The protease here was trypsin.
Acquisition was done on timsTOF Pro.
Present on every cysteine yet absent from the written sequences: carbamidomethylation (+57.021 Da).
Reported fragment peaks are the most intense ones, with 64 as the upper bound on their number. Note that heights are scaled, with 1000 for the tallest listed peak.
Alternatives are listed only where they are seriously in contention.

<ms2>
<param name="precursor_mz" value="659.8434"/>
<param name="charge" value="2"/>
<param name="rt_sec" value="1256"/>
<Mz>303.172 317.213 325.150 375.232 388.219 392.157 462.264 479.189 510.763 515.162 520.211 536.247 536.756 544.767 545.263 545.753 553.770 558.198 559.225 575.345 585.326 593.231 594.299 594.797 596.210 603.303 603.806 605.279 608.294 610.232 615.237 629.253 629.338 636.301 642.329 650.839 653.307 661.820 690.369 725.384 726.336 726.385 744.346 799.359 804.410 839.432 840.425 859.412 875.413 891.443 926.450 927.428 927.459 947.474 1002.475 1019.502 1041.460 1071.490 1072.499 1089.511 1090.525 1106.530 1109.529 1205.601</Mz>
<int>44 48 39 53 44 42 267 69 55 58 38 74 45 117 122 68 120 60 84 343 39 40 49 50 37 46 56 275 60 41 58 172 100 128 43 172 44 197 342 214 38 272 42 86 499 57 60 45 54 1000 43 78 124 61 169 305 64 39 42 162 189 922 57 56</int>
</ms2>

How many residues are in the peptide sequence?
The peptide has 12 residues.

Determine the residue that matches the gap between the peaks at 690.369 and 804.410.
The gap comes to 114.041. The residue that fits is asparagine (N), residue mass 114.043.

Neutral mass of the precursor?
Using (m/z − 1.00728) × 2, the mass is 1317.672 Da.

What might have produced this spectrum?
1. LVSQSNDLSSLR [99%]

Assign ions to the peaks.
  375.23 y3+
  462.26 y4+
  544.77 y10-H2O++
  545.26 y10-NH3++
  553.77 y10++
  575.35 y5+
  594.30 y11-H2O++
  594.80 y11-NH3++
  603.30 y11++
  603.81 y11++ iso1
  650.84 p-H2O++
  690.37 y6+
  726.34 b7-H2O+
  744.35 b7+
  804.41 y7+
  891.44 y8+
  926.45 b9-H2O+
  927.43 b9-NH3+
  1002.48 y9-NH3+
  1019.50 y9+
  1089.51 y10-NH3+
  1106.53 y10+
  1205.60 y11+

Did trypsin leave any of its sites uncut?
No missed cleavages.

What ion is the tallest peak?
m/z 891.443 is assigned as y8+, that is, the last 8 residues (SNDLSSLR), charge 1+.

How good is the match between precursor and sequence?
Calculated m/z 659.8517 implies an error of -12.6 ppm.

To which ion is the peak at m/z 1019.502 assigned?
m/z 1019.502 is assigned as y9+, that is, the last 9 residues (QSNDLSSLR), charge 1+.